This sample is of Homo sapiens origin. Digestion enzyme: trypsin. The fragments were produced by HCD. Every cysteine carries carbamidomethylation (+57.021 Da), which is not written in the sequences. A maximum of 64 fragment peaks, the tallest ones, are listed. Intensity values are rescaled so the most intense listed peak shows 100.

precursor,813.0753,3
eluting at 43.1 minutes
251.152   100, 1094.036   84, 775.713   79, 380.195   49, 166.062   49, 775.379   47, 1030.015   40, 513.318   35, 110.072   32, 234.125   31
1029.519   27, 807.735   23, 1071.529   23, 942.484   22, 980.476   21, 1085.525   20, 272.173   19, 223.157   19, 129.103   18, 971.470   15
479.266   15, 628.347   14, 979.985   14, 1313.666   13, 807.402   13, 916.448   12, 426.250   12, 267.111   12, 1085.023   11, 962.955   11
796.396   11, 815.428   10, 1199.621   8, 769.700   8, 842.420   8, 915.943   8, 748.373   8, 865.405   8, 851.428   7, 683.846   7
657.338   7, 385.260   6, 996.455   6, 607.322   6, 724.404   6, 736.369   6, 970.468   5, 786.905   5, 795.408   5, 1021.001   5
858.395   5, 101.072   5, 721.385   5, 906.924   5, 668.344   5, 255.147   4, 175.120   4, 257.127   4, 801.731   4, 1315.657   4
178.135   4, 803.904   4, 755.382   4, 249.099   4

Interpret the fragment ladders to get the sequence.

Precursor: m/z 813.0753; charge: 3+; neutral mass: 2436.204 Da.

Beginning at water plus a proton (19.018), read the y ions from the C-terminus:
y1 175.120: +156.102 = R
y2 272.173: +97.053 = P
y3 385.260: +113.087 = L/I
y4 513.318: +128.058 = Q
y5 628.347: +115.029 = D
y7 942.484: +314.137 = a gap consistent with Q + W
y8 1071.529: +129.045 = E
y9 1199.621: +128.092 = K
y10 1313.666: +114.045 = N
From the last y ion to the whole peptide (MH+): 1123.55 = an open gap

b fragments, read from the N-terminus, starting with one proton (1.007):
b2 251.152: +250.145 = a gap consistent with H + L/I
b3 380.195: +129.043 = E
b4 479.266: +99.071 = V
b5 607.322: +128.056 = Q
b6 736.369: +129.047 = E
b7 865.405: +129.036 = E
b8 996.455: +131.050 = M

b 996.455 plus y 1313.666 differs from the neutral mass plus two protons by 128.10 = K

Reading, N- to C-terminus: {250.145}EVQEEMKNKE{314.137}DQLPR (unresolved stretches are given as masses). Any L could be I.

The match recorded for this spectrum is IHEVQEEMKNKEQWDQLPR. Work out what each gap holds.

250.145: IH, 250.143 by calculation
314.137: QW, 314.138 by calculation
Total: 2436.186 Da calculated, 2436.204 Da from the precursor.

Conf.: 99%
Peak identities: imm(Q) at 101.07; imm(H) at 110.07; y1 at 175.12; a2 at 223.16; int. HE-H2O at 249.10; b2 at 251.15; y2-NH3 at 255.15; int. HE at 267.11; y2 at 272.17; b3 at 380.20; y3 at 385.26; b4 at 479.27; y4 at 513.32; b5 at 607.32; y5 at 628.35; y10²⁺ at 657.34; b11²⁺ at 683.85; y11²⁺ at 721.39; b6 at 736.37; b12²⁺ at 748.37; y18³⁺ at 775.38; y18³⁺ isotope at 775.71; y12²⁺ at 786.91; p-NH3³⁺ at 807.40; p-NH3³⁺ isotope at 807.74; y13-H2O²⁺ at 842.42; y13²⁺ at 851.43; b7 at 865.41; y14²⁺ at 915.94; y14²⁺ isotope at 916.45; y7 at 942.48; b15²⁺ at 962.96; y15-NH3²⁺ at 971.47; y15²⁺ at 979.99; b8 at 996.46; y16-NH3²⁺ at 1021.00; y16²⁺ at 1029.52; y16²⁺ isotope at 1030.02; y8 at 1071.53; y17-H2O²⁺ at 1085.02; y17-NH3²⁺ at 1085.53; y17²⁺ at 1094.04; y9 at 1199.62; y10 at 1313.67